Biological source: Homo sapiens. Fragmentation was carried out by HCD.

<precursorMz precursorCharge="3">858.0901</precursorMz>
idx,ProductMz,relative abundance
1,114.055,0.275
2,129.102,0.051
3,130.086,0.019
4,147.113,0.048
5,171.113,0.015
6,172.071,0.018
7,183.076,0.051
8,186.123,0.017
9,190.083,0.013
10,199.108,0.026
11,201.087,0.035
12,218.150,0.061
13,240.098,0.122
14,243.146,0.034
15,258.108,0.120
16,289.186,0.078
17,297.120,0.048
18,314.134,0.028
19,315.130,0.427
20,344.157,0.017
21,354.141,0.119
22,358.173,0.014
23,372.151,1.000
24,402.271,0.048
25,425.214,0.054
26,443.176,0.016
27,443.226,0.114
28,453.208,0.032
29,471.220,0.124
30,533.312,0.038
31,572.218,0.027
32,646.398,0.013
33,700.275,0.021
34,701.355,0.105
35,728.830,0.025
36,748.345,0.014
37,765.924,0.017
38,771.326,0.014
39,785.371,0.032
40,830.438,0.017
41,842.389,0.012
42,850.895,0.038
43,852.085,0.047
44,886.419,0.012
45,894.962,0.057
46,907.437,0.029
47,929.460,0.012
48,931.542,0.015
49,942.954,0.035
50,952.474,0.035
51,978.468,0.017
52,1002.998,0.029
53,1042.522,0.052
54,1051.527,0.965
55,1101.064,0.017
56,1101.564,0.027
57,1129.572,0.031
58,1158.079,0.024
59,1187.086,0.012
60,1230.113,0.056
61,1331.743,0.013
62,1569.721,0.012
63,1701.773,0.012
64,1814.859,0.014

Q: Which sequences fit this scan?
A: [+42.0106]-ASGGGVPTDEEQATGLEREIMLAAK
Certainty: very high

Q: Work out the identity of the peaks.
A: 114.06 = b(1), 129.10 = y(1)-H2O, 130.09 = y(1)-NH3, 147.11 = y(1), 171.11 = internal-GL, 172.07 = internal-GGG, 183.08 = b(2)-H2O, 199.11 = internal-PT, 201.09 = b(2), 218.15 = y(2), 240.10 = b(3)-H2O, 258.11 = b(3), 289.19 = y(3), 297.12 = b(4)-H2O, 314.13 = internal-PTD, 315.13 = b(4), 344.16 = a(5), 354.14 = b(5)-H2O, 358.17 = internal-QATG, 372.15 = b(5), 402.27 = y(4), 443.18 = internal-PTDE, 443.23 = a(6), 453.21 = b(6)-H2O, 471.22 = b(6), 533.31 = y(5), 572.22 = internal-PTDEE, 646.40 = y(6), 700.28 = internal-PTDEEQ, 765.92 = y(14)++, 830.44 = y(15)++, 852.09 = prec-H2O+++, 894.96 = y(16)++, 931.54 = y(8), 952.47 = y(17)++, 1003.00 = y(18)++, 1042.52 = y(19)-H2O++, 1051.53 = y(19)++, 1101.06 = y(20)++, 1101.56 = y(20)++ M+1, 1129.57 = y(21)++, 1158.08 = y(22)++, 1230.11 = y(24)++, 1331.74 = y(12)

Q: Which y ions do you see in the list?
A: y1, y2, y3, y4, y5, y6, y8, y12, y14, y15, y16, y17, y18, y19, y20, y21, y22 and y24.

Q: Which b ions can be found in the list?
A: b1, b2, b3, b4, b5 and b6.